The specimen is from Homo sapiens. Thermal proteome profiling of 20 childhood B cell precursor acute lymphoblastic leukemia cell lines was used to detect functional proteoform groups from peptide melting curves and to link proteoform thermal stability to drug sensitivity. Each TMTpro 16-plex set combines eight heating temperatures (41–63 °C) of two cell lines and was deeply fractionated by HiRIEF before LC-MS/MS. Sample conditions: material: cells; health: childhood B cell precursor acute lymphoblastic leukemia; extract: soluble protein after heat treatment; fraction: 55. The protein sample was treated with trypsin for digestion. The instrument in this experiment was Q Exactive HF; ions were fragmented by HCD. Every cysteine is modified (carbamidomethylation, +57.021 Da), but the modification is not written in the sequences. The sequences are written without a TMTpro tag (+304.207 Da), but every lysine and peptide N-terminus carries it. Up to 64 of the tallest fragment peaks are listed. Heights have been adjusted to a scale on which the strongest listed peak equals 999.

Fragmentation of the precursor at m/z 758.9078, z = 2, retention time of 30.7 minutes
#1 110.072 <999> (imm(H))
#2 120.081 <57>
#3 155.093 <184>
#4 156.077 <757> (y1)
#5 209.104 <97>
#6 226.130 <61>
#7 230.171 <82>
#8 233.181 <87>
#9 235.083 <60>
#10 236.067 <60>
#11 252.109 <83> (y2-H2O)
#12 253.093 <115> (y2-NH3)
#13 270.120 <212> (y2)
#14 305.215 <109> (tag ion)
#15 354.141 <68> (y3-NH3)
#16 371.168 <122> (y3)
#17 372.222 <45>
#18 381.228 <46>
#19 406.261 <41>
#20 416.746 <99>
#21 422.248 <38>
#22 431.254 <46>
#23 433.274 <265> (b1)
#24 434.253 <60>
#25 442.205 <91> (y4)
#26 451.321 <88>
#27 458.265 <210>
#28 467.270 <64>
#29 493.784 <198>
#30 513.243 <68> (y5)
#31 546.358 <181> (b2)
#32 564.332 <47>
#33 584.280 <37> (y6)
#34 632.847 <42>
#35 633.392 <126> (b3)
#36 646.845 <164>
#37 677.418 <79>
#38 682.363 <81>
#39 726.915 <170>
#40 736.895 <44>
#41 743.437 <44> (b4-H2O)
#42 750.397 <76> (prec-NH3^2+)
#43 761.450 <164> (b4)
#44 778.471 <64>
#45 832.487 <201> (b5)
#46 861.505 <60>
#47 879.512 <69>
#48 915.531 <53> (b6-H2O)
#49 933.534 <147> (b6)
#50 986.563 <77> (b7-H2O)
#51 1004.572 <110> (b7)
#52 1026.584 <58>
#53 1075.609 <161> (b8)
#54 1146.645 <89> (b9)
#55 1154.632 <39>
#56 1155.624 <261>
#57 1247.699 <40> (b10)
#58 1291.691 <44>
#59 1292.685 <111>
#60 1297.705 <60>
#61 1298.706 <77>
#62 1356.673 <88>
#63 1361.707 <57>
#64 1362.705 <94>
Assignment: QLSQATAAATNH (firm)
PTMs: only the fixed ones; Molecular formula: C57[13C]7H106N18[15N]2O22; Precursor mass error: +2.9 ppm; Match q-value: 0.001; Precursor neutral mass: 1515.801 Da; Termini: one end was not made by the enzyme; Order not fixed by the main ion series: none